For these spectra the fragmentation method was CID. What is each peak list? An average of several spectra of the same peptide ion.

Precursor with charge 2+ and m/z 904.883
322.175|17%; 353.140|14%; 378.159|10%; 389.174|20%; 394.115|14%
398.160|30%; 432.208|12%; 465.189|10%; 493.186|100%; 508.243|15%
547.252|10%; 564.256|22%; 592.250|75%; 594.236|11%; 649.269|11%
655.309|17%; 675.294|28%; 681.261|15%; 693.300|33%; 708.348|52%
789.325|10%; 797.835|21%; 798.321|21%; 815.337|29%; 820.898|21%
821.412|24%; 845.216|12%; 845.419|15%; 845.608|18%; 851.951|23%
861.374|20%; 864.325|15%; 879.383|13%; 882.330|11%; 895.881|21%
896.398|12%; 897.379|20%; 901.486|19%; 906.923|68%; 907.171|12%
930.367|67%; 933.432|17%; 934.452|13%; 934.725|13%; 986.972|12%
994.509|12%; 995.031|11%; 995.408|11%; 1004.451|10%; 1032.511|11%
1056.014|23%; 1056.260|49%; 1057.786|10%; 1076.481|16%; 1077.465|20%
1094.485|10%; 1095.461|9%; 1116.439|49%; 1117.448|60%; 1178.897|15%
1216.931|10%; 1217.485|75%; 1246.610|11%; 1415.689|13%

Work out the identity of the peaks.
655.309 y5+, 815.337 y6+ +C[Carbamidomethyl], 930.367 y7+ +D, 1116.439 y8+ +W, 1217.485 y9+ +T, 797.835 y12++ +YDV, 378.159 b3+ +VDY, 493.186 b4+ +D, 592.250 b5+ +V, 693.300 b6+ +T, 879.383 b7+ +W, 798.321 y6-NH3+, 675.294 b6-H2O+, 861.374 b7-H2O+, 465.189 a4+, 564.256 a5+, 394.115 int(DYD), 1117.448 y8+ isotope

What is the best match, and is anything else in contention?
{"VDYDVTWDC[Carbamidomethyl]EGFFR": "almost certain"}

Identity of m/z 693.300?
m/z: 693.300 | Ion: b6+ | Description: the first 6 residues (VDYDVT), charge 1+

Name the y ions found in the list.
y5, y6, y7, y8, y9 and y12.